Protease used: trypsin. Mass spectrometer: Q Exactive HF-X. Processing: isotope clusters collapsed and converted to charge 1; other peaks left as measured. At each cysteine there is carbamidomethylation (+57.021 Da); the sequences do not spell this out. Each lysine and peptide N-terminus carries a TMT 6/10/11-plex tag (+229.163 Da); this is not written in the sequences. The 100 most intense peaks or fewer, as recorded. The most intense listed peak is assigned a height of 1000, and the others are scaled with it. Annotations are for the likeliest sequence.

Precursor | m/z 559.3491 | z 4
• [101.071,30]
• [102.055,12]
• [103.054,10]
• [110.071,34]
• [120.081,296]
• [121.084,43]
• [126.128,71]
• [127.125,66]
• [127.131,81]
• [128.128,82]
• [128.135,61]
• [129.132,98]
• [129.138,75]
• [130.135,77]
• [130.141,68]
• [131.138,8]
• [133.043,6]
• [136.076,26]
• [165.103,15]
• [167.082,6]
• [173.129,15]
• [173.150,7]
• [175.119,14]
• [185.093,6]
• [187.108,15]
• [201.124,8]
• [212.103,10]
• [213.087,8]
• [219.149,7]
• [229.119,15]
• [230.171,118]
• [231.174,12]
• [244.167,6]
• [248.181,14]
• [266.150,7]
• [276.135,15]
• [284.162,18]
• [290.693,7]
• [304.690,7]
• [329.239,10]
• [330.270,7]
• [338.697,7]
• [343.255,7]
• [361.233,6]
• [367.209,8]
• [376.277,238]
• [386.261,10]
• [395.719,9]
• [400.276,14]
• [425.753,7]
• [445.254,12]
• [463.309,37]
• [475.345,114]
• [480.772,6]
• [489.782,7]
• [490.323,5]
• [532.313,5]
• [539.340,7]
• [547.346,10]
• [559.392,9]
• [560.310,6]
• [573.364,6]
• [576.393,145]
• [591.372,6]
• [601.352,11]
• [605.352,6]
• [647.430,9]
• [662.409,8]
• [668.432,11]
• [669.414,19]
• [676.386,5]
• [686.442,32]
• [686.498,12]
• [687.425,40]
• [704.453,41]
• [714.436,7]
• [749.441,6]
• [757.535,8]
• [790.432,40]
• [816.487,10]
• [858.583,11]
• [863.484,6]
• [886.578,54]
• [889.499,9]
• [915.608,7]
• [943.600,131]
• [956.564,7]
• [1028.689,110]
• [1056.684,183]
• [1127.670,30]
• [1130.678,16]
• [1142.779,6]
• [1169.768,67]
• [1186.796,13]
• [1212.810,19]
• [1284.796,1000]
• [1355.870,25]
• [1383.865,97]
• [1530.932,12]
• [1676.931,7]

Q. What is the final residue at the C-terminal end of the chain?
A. Lysine, written K.

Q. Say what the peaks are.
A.
ion	m/z
y1+ +K	376.277
y2+ +V	475.345
y3+ +T	576.393
y4+ +Q	704.453
b1+ +V	329.239
b2+ +K	686.498
b3+ +A	757.535
b4+ +E	886.578
b5+ +G	943.600
b6+ +I	1056.684
b7+ +L	1169.768
b8+ +D	1284.796
b9+ +V	1383.865
b10+ +F	1530.932
y4-H2O+	686.442
y4-NH3+	687.425
a4+	858.583
a5+	915.608
a6+	1028.689
a9+	1355.870
TV-CO internal	173.129
TV internal	201.124
LD internal	229.119
FQ internal	276.135
imm Q	101.071
imm E	102.055
imm F	120.081
whole tag	230.171
tag reporter	126.128
tag reporter	127.125
tag reporter	127.131
tag reporter	128.128
tag reporter	128.135
tag reporter	129.132
tag reporter	129.138
tag reporter	130.135
tag reporter	130.141
tag reporter	131.138
imm F isotope	121.084
whole tag isotope	231.174

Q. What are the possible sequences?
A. VKAEGILDVFQTVK
Est. probability: 99%

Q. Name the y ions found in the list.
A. y1, y2, y3 and y4.

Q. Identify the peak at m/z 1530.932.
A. The ion b10+ gives the peak at m/z 1530.932; it corresponds to the first 10 residues (VKAEGILDVF), charge 1+.